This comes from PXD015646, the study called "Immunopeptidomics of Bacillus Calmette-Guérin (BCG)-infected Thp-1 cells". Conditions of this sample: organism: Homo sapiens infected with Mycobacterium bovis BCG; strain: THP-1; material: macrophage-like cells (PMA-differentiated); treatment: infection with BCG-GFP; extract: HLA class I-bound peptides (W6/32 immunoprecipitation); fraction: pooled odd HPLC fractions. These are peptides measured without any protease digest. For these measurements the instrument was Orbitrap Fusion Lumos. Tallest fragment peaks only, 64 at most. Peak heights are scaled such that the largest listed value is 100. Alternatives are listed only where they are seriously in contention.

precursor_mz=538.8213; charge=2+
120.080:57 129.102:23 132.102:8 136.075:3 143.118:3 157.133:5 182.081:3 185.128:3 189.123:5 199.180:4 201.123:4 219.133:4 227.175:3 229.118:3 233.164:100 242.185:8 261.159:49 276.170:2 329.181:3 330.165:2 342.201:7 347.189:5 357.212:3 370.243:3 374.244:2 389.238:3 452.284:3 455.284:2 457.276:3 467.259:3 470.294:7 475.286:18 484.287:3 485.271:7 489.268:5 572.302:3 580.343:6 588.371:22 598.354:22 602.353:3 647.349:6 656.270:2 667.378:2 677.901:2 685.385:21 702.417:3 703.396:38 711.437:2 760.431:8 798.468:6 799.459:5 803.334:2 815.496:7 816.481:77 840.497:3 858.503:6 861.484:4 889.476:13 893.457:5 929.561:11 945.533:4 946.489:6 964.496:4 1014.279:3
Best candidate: FLLDLKQSL
Est. probability: 99%
Theoretical neutral mass: 1075.6277 Da; Explained intensity: 76%; Backbone bonds with an ion: 8 of 8; Source protein: Bridge-like lipid transfer protein family member 3B (BLTP3B, A0JNW5); Observed mass: 1075.628 Da; Stretches of unproven order: none
Annotation:
120.080 57 Imm-F
129.102 23 unknown
132.102 8 y(1)
136.075 3 unknown
143.118 3 unknown
157.133 5 unknown
182.081 3 unknown
185.128 3 unknown
189.123 5 unknown
199.180 4 int(LL-28)
201.123 4 y(2)-18
219.133 4 y(2)
227.175 3 int(LL)
229.118 3 int(LD)
233.164 100 a(2)
242.185 8 int(LK)
261.159 49 b(2)
276.170 2 unknown
329.181 3 y(3)-18
330.165 2 y(3)-17
342.201 7 int(LLD)
347.189 5 y(3)
357.212 3 b(6)-17^2+
370.243 3 int(LKQ)
374.244 2 b(3)
389.238 3 unknown
452.284 3 unknown
455.284 2 int(LLDL)
457.276 3 y(4)-18
467.259 3 unknown
470.294 7 int(LDLK)
475.286 18 y(4)
484.287 3 unknown
485.271 7 int(DLKQ)
489.268 5 b(4)
572.302 3 unknown
580.343 6 unknown
588.371 22 y(5)
598.354 22 unknown
602.353 3 b(5)
647.349 6 unknown
656.270 2 unknown
667.378 2 unknown
677.901 2 unknown
685.385 21 y(6)-18
702.417 3 unknown
703.396 38 y(6)
711.437 2 unknown
760.431 8 unknown
798.468 6 y(7)-18
799.459 5 y(7)-17
803.334 2 unknown
815.496 7 unknown
816.481 77 y(7)
840.497 3 b(7)-18
858.503 6 b(7)
861.484 4 unknown
889.476 13 unknown
893.457 5 unknown
929.561 11 y(8)
945.533 4 b(8)
946.489 6 unknown
964.496 4 unknown
1014.279 3 unknown
Further peaks fit a co-eluting peptide: RLVDYLEGI/2 at m/z 539.30, with y(2) 189.123, b(4) 484.287, b(5) 647.349, b(6) 760.431, b(7) 889.476, b(8) 946.489